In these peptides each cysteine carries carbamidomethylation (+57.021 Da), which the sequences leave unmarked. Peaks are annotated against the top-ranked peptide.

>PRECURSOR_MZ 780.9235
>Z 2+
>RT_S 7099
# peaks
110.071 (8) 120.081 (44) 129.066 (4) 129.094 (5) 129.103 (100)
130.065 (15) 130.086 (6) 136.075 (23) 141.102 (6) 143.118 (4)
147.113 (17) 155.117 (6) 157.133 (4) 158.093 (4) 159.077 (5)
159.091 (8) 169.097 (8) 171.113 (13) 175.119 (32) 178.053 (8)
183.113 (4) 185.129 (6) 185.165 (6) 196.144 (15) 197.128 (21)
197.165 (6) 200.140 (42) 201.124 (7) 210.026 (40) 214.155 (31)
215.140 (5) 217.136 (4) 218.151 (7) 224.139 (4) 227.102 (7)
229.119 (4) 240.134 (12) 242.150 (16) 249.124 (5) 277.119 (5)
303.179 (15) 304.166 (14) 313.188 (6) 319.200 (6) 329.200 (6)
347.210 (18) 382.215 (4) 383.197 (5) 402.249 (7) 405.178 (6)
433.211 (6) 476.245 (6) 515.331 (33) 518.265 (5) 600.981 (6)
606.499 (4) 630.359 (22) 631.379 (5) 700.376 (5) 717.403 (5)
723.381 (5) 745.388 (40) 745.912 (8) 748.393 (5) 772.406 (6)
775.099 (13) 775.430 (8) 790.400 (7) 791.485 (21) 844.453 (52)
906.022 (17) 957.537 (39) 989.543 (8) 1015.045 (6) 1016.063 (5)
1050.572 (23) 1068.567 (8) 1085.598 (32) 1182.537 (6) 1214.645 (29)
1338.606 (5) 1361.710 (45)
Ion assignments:
F immonium	120.08
y1-NH3	158.09
y1	175.12
b2-NH3	183.11
b2	200.14
int DL-CO	201.12
int QL-CO	214.16
int DL	229.12
int QL	242.15
int FE-CO	249.12
int FE	277.12
y2	303.18
b3-H2O	329.20
b3	347.21
y3	402.25
int FEQ	405.18
b4	476.25
y4	515.33
int FEQL	518.27
y5	630.36
b6-NH3	700.38
b6	717.40
y6	745.39
precursor-NH3++	772.41
y7	844.45
y8	957.54
y9-NH3	1068.57
y9	1085.60
y10	1214.65
y11	1361.71
Plausible peptides:
- AKFEQLVDDLVQR: near certain, 99%
Chemical formula: C69H113N19O22
Calculated mass: 1559.8308 Da
Share of listed intensity explained: 50%
Cleavages seen: 11 of 12
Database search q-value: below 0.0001

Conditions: The peptides result from digestion with trypsin. Tandem mass spectra were obtained on Q Exactive.